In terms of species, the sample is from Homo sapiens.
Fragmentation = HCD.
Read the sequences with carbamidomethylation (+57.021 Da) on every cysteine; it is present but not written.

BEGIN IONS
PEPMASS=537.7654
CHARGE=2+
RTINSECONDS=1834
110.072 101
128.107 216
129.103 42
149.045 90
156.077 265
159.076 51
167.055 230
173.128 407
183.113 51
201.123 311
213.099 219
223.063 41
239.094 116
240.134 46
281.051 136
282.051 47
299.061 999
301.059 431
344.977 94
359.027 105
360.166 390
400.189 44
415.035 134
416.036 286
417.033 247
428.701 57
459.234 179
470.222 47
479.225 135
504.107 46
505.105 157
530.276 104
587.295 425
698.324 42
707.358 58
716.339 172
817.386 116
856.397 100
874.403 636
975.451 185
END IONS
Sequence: VTGTEGAVFGH
Confidence in the match: secure
Formula: C47H71N13O16; Cleavages seen: 10 of 10; Species: Homo sapiens; Measured neutral mass: 1073.516 Da; Order taken from the database: none
Assignments: 110.072: imm H | 156.077: y(1) | 159.076: internal TG | 173.128: a(2) | 183.113: b(2)-H2O | 201.123: b(2) | 213.099: y(2) | 240.134: b(3)-H2O | 360.166: y(3) | 400.189: y(8)-H2O²⁺ | 428.701: y(9)-H2O²⁺ | 459.234: y(4) | 470.222: b(5)-H2O | 479.225: y(10)-H2O²⁺ | 530.276: y(5) | 587.295: y(6) | 698.324: y(7)-H2O | 716.339: y(7) | 817.386: y(8) | 856.397: y(9)-H2O | 874.403: y(9) | 975.451: y(10)